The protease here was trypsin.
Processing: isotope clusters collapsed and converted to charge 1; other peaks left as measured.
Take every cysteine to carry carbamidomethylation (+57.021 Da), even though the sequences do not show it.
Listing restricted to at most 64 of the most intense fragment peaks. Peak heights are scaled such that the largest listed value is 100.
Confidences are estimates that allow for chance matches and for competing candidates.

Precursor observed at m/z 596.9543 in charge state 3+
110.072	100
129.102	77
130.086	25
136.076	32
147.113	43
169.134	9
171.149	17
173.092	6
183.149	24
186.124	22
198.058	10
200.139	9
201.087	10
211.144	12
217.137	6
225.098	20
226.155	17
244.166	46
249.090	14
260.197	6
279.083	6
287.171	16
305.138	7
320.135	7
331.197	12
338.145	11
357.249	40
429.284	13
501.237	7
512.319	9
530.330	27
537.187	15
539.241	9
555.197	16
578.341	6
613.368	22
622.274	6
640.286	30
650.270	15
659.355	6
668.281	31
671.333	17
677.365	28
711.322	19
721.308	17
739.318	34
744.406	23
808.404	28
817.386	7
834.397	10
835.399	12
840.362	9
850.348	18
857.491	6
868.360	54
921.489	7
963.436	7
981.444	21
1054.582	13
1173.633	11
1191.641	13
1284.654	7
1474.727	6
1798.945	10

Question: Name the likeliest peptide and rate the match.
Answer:
  EAHGCLAELMM[Oxidation]TGKPK	almost certain

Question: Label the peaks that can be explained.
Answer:
H immonium: 110.072
y1-18: 129.102
y1-17: 130.086
y1: 147.113
a2: 173.092
int GK: 186.124
b2: 201.087
y2-18: 226.155
y2: 244.166
int M[Oxidation]T: 249.090
int MM[Oxidation]: 279.083
int TGK: 287.171
b3-18: 320.135
b3: 338.145
y4: 429.284
y5-18: 512.319
y5: 530.330
b5-18: 537.187
b5: 555.197
y6-64: 613.368
a6: 640.286
b6-18: 650.270
y6-18: 659.355
b6: 668.281
y6: 677.365
a7: 711.322
b7-18: 721.308
b7: 739.318
y7-64: 744.406
y7: 808.404
a8: 840.362
b8-18: 850.348
y8-64: 857.491
b8: 868.360
y8: 921.489
b9-18: 963.436
b9: 981.444

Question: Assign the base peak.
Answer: m/z 110.072 = H immonium; the immonium ion of histidine.

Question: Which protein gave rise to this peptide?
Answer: Eukaryotic translation initiation factor 3 subunit C (LOC118274724, A0A2H1V5U3, Spodoptera frugiperda), residues 592 to 607 (other genes whose proteins hold it: 1).

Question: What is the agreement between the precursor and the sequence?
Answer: m/z (calc) = 596.9529; error = +2.4 ppm.